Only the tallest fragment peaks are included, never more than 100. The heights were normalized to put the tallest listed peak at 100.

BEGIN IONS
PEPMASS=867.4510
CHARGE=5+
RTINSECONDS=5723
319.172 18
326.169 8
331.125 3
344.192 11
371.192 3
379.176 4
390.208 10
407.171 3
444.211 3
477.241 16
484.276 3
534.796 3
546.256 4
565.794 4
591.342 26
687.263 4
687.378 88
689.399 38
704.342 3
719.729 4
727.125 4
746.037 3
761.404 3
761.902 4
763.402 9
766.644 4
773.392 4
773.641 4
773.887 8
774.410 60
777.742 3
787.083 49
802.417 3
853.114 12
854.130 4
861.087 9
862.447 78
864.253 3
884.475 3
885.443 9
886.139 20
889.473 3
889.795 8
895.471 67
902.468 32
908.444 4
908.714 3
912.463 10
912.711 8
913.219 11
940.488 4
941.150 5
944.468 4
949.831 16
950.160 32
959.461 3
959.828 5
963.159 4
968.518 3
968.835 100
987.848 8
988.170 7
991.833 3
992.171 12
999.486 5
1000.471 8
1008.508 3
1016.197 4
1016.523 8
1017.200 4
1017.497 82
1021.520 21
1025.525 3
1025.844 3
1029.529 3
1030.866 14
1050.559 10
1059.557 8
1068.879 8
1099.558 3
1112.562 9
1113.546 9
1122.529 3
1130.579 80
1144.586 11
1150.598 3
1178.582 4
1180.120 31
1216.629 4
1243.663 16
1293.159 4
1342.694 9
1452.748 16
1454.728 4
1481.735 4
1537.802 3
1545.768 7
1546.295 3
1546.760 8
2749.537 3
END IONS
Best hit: RRPSTIQQTLPVPVQSSSHGMAPEVYGWILDQSPLSASGR
Certainty: 99%
PTMs: none
Elemental formula: C189H302N56O59S
Calculated mass: 4332.2073 Da
Share of listed intensity explained: 76%
Cleavages seen: 21 of 39
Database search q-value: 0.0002
Protein: Zinc finger, CHC2-family protein (Pden_0446, A1AZ66)
Observed mass: 4332.219 Da
Ion assignments: 319.172: y3; 390.208: y4; 477.241: y5; 687.378: y7; 344.192: y7^2; 774.410: y8; 902.468: y9; 1017.497: y10; 1130.579: y11; 565.794: y11^2; 1243.663: y12; 484.276: b8^2; 534.796: b9^2; 591.342: b10^2; 689.399: b12^2; 1050.559: b19^2; 719.729: b20^3; 1144.586: b21^2; 763.402: b21^3; 1180.120: b22^2; 787.083: b22^3; 1293.159: b24^2; 862.447: b24^3; 1342.694: b25^2; 895.471: b25^3; 949.831: b26^3; 1452.748: b27^2; 968.835: b27^3; 1545.768: b28^2; 1030.866: b28^3; 885.443: y9-NH3; 999.486: y10-H2O; 1000.471: y10-NH3; 1112.562: y11-H2O; 1113.546: y11-NH3; 326.169: internal-PEV; 331.125: internal-DQS; 407.171: internal-YGW; 444.211: internal-LDQS; 546.256: internal-PEVYG; 950.160: b26^3 isotope

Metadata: This sample is of Paracoccus denitrificans SD1 origin. The proteins underwent trypsin digestion. Spectra were recorded on Orbitrap Exploris 480 using HCD fragmentation.